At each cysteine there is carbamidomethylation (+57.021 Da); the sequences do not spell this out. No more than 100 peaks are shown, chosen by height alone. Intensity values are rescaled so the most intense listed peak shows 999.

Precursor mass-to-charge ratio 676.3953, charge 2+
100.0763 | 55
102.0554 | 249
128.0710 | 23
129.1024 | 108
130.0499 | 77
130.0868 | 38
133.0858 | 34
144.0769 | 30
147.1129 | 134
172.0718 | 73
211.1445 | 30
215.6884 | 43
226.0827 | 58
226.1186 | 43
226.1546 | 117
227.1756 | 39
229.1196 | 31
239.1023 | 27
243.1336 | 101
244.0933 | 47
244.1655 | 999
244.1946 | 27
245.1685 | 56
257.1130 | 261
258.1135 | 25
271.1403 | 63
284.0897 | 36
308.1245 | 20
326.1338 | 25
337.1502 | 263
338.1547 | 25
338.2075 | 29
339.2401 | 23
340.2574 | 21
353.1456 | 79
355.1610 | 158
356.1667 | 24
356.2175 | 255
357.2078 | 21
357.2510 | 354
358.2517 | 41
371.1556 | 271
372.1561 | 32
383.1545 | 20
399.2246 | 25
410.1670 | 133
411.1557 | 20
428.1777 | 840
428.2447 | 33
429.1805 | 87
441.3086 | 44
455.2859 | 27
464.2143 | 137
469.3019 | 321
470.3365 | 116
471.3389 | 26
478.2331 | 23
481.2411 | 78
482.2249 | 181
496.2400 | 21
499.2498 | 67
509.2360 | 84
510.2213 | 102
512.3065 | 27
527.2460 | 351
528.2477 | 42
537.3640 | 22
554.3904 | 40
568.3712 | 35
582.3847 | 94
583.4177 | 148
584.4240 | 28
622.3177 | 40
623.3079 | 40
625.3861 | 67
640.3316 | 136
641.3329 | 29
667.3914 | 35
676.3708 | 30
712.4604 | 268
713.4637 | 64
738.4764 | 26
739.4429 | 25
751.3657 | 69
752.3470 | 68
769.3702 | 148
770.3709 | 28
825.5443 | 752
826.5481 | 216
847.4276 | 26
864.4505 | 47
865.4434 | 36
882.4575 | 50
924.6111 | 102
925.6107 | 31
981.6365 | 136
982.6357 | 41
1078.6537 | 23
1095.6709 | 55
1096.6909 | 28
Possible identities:
1. [Formyl]-VENGVLEILLPK | favoured
Neutral mass: 1350.776 Da
Annotation: 147.11: y1, 244.17: y2, 357.25: y3, 470.34: y4, 583.42: y5, 712.46: y6, 825.54: y7, 924.61: y8, 981.64: y9, 1095.67: y10, 128.07: b1, 257.11: b2, 371.16: b3, 428.18: b4, 527.25: b5, 640.33: b6, 769.37: b7, 882.46: b8, 129.10: y1-18, 130.09: y1-17, 226.15: y2-18, 339.24: y3-18, 1078.65: y10-17, 239.10: b2-18, 353.15: b3-18, 410.17: b4-18, 411.16: b4-17, 509.24: b5-18, 510.22: b5-17, 622.32: b6-18, 623.31: b6-17, 751.37: b7-18, 752.35: b7-17, 864.45: b8-18, 100.08: a1, 229.12: a2, 499.25: a5, 667.39: precursor-18^2, 144.08: internal-NG-28, 172.07: internal-NG, 211.14: internal-LP, 226.08: internal-EN-18, 227.18: internal-IL, 243.13: internal-LE, 244.09: internal-EN, 271.14: internal-NGV, 338.21: internal-LEI-18, 340.26: internal-ILL, 356.22: internal-LEI, 399.22: internal-GVLE, 455.29: internal-VLEI, 469.30: internal-LEIL, 102.06: E immonium, 245.17: y2 isotope, 258.11: b2 isotope, 358.25: y3 isotope, 372.16: b3 isotope, 429.18: b4 isotope, 471.34: y4 isotope, 528.25: b5 isotope, 584.42: y5 isotope, 641.33: b6 isotope, 713.46: y6 isotope, 770.37: b7 isotope, 826.55: y7 isotope, 925.61: y8 isotope, 982.64: y9 isotope

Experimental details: The biological source of the sample is Segatella baroniae B14. Sample details: strain: B14; material: cells; medium: M2-B. Digest: trypsin. MS instrument: Q Exactive HF | fragmentation: HCD.